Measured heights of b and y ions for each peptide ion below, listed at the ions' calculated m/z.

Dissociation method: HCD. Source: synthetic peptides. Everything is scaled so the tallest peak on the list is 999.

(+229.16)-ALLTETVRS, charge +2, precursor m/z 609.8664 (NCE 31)
> moz: 301.207 i: 819 label: b1
> moz: 361.219 i: 120 label: y3
> moz: 414.291 i: 619 label: b2
> moz: 462.267 i: 659 label: y4
> moz: 527.375 i: 579 label: b3
> moz: 557.345 i: 999 label: b8^2+
> moz: 628.423 i: 330 label: b4
> moz: 692.357 i: 420 label: y6
> moz: 757.466 i: 749 label: b5
> moz: 805.441 i: 490 label: y7
> moz: 858.513 i: 589 label: b6
> moz: 918.525 i: 629 label: y8
> moz: 957.582 i: 110 label: b7

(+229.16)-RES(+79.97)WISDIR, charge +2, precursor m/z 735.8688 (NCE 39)
> moz: 175.119 i: 230 label: y1
> moz: 288.203 i: 999 label: y2
> moz: 386.271 i: 80 label: b1
> moz: 515.314 i: 30 label: b2
> moz: 789.425 i: 30 label: y6

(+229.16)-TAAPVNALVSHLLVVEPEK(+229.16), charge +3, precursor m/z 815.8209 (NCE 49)
> moz: 331.218 i: 150 label: b1
> moz: 376.276 i: 240 label: y1
> moz: 402.255 i: 300 label: b2
> moz: 473.292 i: 999 label: b3
> moz: 505.318 i: 60 label: y2
> moz: 570.345 i: 70 label: b4
> moz: 602.371 i: 330 label: y3
> moz: 669.413 i: 360 label: b5
> moz: 731.414 i: 40 label: y4
> moz: 783.456 i: 330 label: b6
> moz: 830.482 i: 30 label: y5
> moz: 854.493 i: 360 label: b7
> moz: 922.546 i: 10 label: b16^2+
> moz: 929.551 i: 10 label: y6
> moz: 967.577 i: 140 label: b8
> moz: 1042.635 i: 10 label: y7
> moz: 1066.646 i: 60 label: b9
> moz: 1153.678 i: 40 label: b10

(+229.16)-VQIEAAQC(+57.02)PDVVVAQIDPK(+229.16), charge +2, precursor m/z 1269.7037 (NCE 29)
> moz: 329.239 i: 40 label: b1
> moz: 376.276 i: 20 label: y1
> moz: 457.297 i: 60 label: b2
> moz: 473.328 i: 999 label: y2
> moz: 570.381 i: 50 label: b3
> moz: 588.355 i: 70 label: y3
> moz: 699.424 i: 90 label: b4
> moz: 701.440 i: 30 label: y4
> moz: 770.461 i: 90 label: b5
> moz: 829.498 i: 30 label: y5
> moz: 841.498 i: 90 label: b6
> moz: 900.535 i: 60 label: y6
> moz: 969.557 i: 110 label: b7
> moz: 999.604 i: 40 label: y7
> moz: 1098.672 i: 30 label: y8
> moz: 1129.587 i: 130 label: b8
> moz: 1197.740 i: 30 label: y9
> moz: 1341.667 i: 60 label: b10
> moz: 1409.820 i: 70 label: y11
> moz: 1440.735 i: 50 label: b11
> moz: 1539.804 i: 50 label: b12
> moz: 1569.851 i: 40 label: y12
> moz: 1638.872 i: 40 label: b13
> moz: 1697.909 i: 10 label: y13
> moz: 1709.909 i: 20 label: b14
> moz: 1768.947 i: 20 label: y14
> moz: 1837.968 i: 20 label: b15
> moz: 1839.984 i: 20 label: y15
> moz: 1951.052 i: 20 label: b16

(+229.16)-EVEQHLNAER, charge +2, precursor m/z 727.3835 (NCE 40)
> moz: 175.119 i: 999 label: y1
> moz: 304.162 i: 70 label: y2
> moz: 359.213 i: 609 label: b1
> moz: 375.199 i: 290 label: y3
> moz: 426.724 i: 410 label: b5^2+
> moz: 458.281 i: 220 label: b2
> moz: 483.266 i: 160 label: b6^2+
> moz: 489.242 i: 120 label: y4
> moz: 540.288 i: 200 label: b7^2+
> moz: 575.806 i: 100 label: b8^2+
> moz: 587.324 i: 400 label: b3
> moz: 602.326 i: 170 label: y5
> moz: 640.328 i: 50 label: b9^2+
> moz: 715.382 i: 709 label: b4
> moz: 739.385 i: 150 label: y6
> moz: 852.441 i: 240 label: b5
> moz: 867.443 i: 180 label: y7
> moz: 965.525 i: 80 label: b6
> moz: 996.486 i: 130 label: y8
> moz: 1079.568 i: 40 label: b7
> moz: 1095.554 i: 180 label: y9
> moz: 1279.648 i: 110 label: b9

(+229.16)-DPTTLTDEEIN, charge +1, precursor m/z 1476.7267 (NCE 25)
> moz: 345.197 i: 769 label: b1
> moz: 442.250 i: 20 label: b2
> moz: 543.298 i: 200 label: b3
> moz: 644.345 i: 300 label: b4
> moz: 720.305 i: 20 label: y6
> moz: 757.429 i: 639 label: b5
> moz: 858.477 i: 350 label: b6
> moz: 973.504 i: 959 label: b7
> moz: 1102.547 i: 420 label: b8
> moz: 1132.537 i: 430 label: y10
> moz: 1231.589 i: 799 label: b9
> moz: 1344.673 i: 999 label: b10

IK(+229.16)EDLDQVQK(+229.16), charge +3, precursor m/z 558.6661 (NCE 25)
> moz: 376.276 i: 363 label: y1
> moz: 472.269 i: 182 label: b6^2+
> moz: 504.334 i: 999 label: y2
> moz: 536.298 i: 454 label: b7^2+
> moz: 585.832 i: 272 label: b8^2+
> moz: 603.403 i: 363 label: y3
> moz: 715.419 i: 182 label: b4
> moz: 731.461 i: 91 label: y4
> moz: 828.503 i: 182 label: b5
> moz: 943.530 i: 182 label: b6
> moz: 1071.588 i: 91 label: b7

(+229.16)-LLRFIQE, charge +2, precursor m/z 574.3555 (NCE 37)
> moz: 148.060 i: 134 label: y1
> moz: 276.119 i: 298 label: y2
> moz: 343.254 i: 999 label: b1
> moz: 380.258 i: 194 label: b4^2+
> moz: 436.800 i: 403 label: b5^2+
> moz: 456.338 i: 537 label: b2
> moz: 500.829 i: 820 label: b6^2+
> moz: 805.457 i: 388 label: y6

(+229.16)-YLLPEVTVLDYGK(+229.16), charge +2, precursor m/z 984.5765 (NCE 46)
> moz: 376.276 i: 80 label: y1
> moz: 393.234 i: 999 label: b1
> moz: 433.297 i: 100 label: y2
> moz: 506.318 i: 480 label: b2
> moz: 596.361 i: 150 label: y3
> moz: 619.402 i: 160 label: b3
> moz: 711.387 i: 40 label: y4
> moz: 824.472 i: 30 label: y5
> moz: 845.497 i: 30 label: b5

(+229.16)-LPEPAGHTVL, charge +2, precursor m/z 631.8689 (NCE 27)
> moz: 231.170 i: 20 label: y2
> moz: 332.218 i: 20 label: y3
> moz: 343.254 i: 140 label: b1
> moz: 466.264 i: 430 label: b7^2+
> moz: 469.277 i: 50 label: y4
> moz: 516.787 i: 999 label: b8^2+
> moz: 526.298 i: 40 label: y5
> moz: 566.322 i: 589 label: b9^2+
> moz: 569.350 i: 110 label: b3
> moz: 694.388 i: 70 label: y7
> moz: 737.440 i: 60 label: b5
> moz: 794.461 i: 140 label: b6
> moz: 920.484 i: 70 label: y9
> moz: 931.520 i: 60 label: b7

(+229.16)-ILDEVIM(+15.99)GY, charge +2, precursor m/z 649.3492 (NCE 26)
> moz: 182.081 i: 40 label: y1
> moz: 239.103 i: 100 label: y2
> moz: 343.254 i: 10 label: b1
> moz: 386.138 i: 340 label: y3
> moz: 456.338 i: 10 label: b2
> moz: 499.222 i: 80 label: y4
> moz: 571.365 i: 60 label: b3
> moz: 700.408 i: 220 label: b4
> moz: 799.476 i: 999 label: b5
> moz: 912.560 i: 899 label: b6
> moz: 1059.596 i: 160 label: b7
> moz: 1116.617 i: 40 label: b8

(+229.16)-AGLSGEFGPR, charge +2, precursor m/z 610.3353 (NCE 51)
> moz: 175.119 i: 563 label: y1
> moz: 272.172 i: 256 label: y2
> moz: 301.207 i: 589 label: b1
> moz: 329.193 i: 230 label: y3
> moz: 358.229 i: 999 label: b2
> moz: 471.313 i: 589 label: b3
> moz: 476.262 i: 435 label: y4
> moz: 558.345 i: 500 label: b4
> moz: 615.366 i: 653 label: b5
> moz: 662.326 i: 77 label: y6
> moz: 744.409 i: 397 label: b6
> moz: 749.358 i: 38 label: y7
> moz: 919.463 i: 64 label: y9

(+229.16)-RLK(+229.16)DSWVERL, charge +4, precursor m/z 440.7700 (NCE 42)
> moz: 132.102 i: 60 label: y1
> moz: 193.639 i: 150 label: b1^2+
> moz: 286.209 i: 80 label: b3^3+
> moz: 288.203 i: 160 label: y2
> moz: 324.552 i: 999 label: b4^3+
> moz: 353.562 i: 60 label: b5^3+
> moz: 415.589 i: 40 label: b6^3+
> moz: 417.246 i: 240 label: y3
> moz: 428.810 i: 70 label: b3^2+
> moz: 448.612 i: 30 label: b7^3+
> moz: 486.324 i: 60 label: b4^2+
> moz: 491.626 i: 110 label: b8^3+
> moz: 499.355 i: 110 label: b2
> moz: 516.314 i: 310 label: y4
> moz: 529.840 i: 70 label: b5^2+
> moz: 622.879 i: 70 label: b6^2+
> moz: 631.359 i: 60 label: y8^2+
> moz: 702.393 i: 80 label: y5
> moz: 789.425 i: 210 label: y6